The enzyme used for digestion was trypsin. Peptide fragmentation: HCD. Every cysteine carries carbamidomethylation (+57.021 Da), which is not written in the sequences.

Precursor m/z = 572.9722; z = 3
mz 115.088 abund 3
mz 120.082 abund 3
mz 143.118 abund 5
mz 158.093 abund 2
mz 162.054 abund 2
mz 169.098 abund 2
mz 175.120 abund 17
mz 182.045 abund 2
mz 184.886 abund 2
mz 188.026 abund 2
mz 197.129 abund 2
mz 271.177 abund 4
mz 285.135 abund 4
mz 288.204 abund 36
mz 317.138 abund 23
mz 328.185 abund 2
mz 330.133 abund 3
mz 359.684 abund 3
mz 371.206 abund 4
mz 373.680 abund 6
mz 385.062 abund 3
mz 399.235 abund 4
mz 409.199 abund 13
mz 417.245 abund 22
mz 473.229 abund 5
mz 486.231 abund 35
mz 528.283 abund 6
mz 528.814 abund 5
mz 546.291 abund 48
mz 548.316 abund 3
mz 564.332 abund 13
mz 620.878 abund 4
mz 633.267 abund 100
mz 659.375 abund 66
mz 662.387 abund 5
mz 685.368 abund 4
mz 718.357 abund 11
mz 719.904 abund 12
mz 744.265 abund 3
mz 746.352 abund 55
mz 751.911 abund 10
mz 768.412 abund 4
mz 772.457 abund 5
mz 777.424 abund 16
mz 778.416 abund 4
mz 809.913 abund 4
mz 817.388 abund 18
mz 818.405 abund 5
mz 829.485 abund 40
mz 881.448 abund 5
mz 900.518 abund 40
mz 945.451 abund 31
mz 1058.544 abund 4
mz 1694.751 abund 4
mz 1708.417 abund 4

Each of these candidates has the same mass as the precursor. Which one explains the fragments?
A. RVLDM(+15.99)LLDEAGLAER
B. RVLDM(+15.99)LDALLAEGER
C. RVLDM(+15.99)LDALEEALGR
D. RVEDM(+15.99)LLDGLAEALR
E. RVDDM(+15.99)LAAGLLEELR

E, peptide RVDDM(+15.99)LAAGLLEELR.

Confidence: 99%
Labelled peaks:
* 158.093 = y1-NH3
* 175.120 = y1
* 271.177 = y2-NH3
* 288.204 = y2
* 317.138 = b5++
* 330.133 = int(VDD)
* 371.206 = b3
* 373.680 = b6++
* 399.235 = y3-H2O
* 409.199 = b7++
* 417.245 = y3
* 473.229 = b9++
* 486.231 = b4
* 528.283 = y4-H2O
* 546.291 = y4
* 633.267 = b5
* 659.375 = y5
* 718.357 = a6
* 746.352 = b6
* 772.457 = y6
* 817.388 = b7
* 829.485 = y7
* 881.448 = b9-CH4SO
* 900.518 = y8
* 945.451 = b9
* 1058.544 = b10